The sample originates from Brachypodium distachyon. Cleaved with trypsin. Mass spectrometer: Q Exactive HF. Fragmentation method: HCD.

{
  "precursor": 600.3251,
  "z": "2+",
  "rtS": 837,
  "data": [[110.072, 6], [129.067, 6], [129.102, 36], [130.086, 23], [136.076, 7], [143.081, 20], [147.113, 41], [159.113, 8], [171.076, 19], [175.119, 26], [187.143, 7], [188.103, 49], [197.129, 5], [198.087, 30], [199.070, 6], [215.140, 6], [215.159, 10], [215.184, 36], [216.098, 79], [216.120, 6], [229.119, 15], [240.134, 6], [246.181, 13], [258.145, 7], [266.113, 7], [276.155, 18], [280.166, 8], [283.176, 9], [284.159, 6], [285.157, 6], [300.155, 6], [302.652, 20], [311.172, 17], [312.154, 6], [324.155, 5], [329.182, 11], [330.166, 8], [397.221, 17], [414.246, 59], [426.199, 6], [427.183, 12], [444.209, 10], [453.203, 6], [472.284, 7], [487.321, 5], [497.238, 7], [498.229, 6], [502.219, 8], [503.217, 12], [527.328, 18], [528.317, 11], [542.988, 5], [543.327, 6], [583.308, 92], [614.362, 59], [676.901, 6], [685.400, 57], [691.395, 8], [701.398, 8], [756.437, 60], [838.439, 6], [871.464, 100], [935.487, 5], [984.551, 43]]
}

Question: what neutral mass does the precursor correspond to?
1198.636 Da, i.e. (m/z − 1.00728) × 2.

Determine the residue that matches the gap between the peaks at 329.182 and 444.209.
Peak-to-peak difference 115.027; matches aspartate (D), residue mass 115.027.

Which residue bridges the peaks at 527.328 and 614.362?
The peaks are 87.034 apart, matching serine (S) with residue mass 87.032.

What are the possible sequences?
NTLDAASIPAAR
P(correct): 99%

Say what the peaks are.
- 143.081: internal AA
- 175.119: y1
- 187.143: internal TL-CO
- 188.103: a2
- 197.129: internal TL-H2O
- 198.087: b2-H2O
- 199.070: b2-NH3
- 215.140: internal TL
- 216.098: b2
- 229.119: internal LD
- 240.134: internal PAA
- 300.155: internal LDA
- 311.172: b3-H2O
- 312.154: b3-NH3
- 329.182: b3
- 330.166: internal TLD
- 397.221: y4-NH3
- 414.246: y4
- 426.199: b4-H2O
- 427.183: b4-NH3
- 444.209: b4
- 497.238: b5-H2O
- 527.328: y5
- 614.362: y6
- 685.400: y7
- 756.437: y8
- 871.464: y9
- 984.551: y10